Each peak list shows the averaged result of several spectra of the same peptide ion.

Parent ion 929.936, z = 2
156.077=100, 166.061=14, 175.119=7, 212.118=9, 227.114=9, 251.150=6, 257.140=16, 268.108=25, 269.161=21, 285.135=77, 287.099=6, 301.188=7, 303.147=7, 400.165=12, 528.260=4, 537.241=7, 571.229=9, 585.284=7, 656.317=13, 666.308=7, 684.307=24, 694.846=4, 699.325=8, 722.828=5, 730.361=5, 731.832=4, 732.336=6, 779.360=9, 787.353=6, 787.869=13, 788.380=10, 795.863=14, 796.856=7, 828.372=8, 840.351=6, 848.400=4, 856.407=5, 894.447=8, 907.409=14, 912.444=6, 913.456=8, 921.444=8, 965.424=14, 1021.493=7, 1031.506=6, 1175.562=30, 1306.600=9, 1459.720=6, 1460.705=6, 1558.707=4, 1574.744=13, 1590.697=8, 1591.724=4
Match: FHN[+0.9840]GNLPLHENGMQIH (near certain)
Modifications: deamidation on N3
Molecular formula: C81H119N25O24S
Calculated mass: 1857.8581 Da
Explained intensity: 75%
Cleavages seen: 13 of 15
Protein: L-serine dehydratase 1 (sdaA, P16095)
Residues: 115-130
Order not shown by the fragments: G4-N5, P7-L8
Ion assignments: 156.077 is y1+; 285.135 is b2+; 1175.562 is y10+; 684.307 is b6+; 269.161 is y2+; 257.140 is a2+; 795.863 is b14++; 965.424 is y8+; 787.869 is y14++; 1574.744 is y14+; 656.317 is a6+; 400.165 is b3+; 788.380 is y14++ isotope; 779.360 is y14-NH3++; 571.229 is b5+; 699.325 is y6+; 1590.697 is b14+; 894.447 is b8+; 828.372 is y7+; 585.284 is y5+; 666.308 is b12++; 287.099 is int. N[+0.9840]GN; 787.353 is b14-NH3++; 1459.720 is y13+; 1460.705 is y13+ isotope; 251.150 is y2-H2O+; 1031.506 is b9+; 732.336 is b13++ isotope; 730.361 is y13++; 856.407 is y15++; 722.828 is b13-H2O++; 1591.724 is b14+ isotope; 731.832 is b13++; 528.260 is y4+

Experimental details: The sample originates from Escherichia coli. The spectra were recorded with HCD fragmentation.